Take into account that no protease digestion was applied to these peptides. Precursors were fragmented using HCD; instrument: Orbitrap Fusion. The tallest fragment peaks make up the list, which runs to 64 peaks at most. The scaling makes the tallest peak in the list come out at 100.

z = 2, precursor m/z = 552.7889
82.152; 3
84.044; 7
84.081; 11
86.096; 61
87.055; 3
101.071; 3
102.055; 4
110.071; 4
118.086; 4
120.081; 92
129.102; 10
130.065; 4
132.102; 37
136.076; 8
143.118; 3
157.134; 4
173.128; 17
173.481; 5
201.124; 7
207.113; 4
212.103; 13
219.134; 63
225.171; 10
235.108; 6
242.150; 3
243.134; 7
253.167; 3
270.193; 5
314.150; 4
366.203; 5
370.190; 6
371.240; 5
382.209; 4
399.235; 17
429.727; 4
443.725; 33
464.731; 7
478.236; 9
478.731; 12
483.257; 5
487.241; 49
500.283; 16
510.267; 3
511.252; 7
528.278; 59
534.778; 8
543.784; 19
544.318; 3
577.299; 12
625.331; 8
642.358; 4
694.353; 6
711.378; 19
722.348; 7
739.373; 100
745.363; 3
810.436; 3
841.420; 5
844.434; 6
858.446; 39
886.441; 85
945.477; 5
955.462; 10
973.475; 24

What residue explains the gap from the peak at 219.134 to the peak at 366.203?
The peaks are 147.069 apart, matching phenylalanine (F) with residue mass 147.068.

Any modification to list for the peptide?
None.

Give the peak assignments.
132.102 → y1 +L
219.134 → y2 +S
366.203 → y3 +F
577.299 → y5 +PN
270.193 → b2 +RL
399.235 → b3 +E
528.278 → b4 +E
625.331 → b5 +P
739.373 → b6 +N
370.190 → b6 2+
886.441 → b7 +F
443.725 → b7 2+
973.475 → b8 +S
487.241 → b8 2+
201.124 → y2-H2O
253.167 → b2-NH3
382.209 → b3-NH3
510.267 → b4-H2O
511.252 → b4-NH3
722.348 → b6-NH3
955.462 → b8-H2O
478.236 → b8-H2O 2+
478.731 → b8-NH3 2+
371.240 → a3
500.283 → a4
711.378 → a6
858.446 → a7
945.477 → a8
543.784 → precursor-H2O 2+
207.113 → int. FS-CO
212.103 → int. PN
235.108 → int. FS
243.134 → int. LE
84.044 → immonium E-H2O
86.096 → immonium L/I
87.055 → immonium N
102.055 → immonium E
120.081 → immonium F

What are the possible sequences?
RLEEPNFSL 99%

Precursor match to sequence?
That is an error of +1.9 ppm, since the calculated m/z is 552.7878.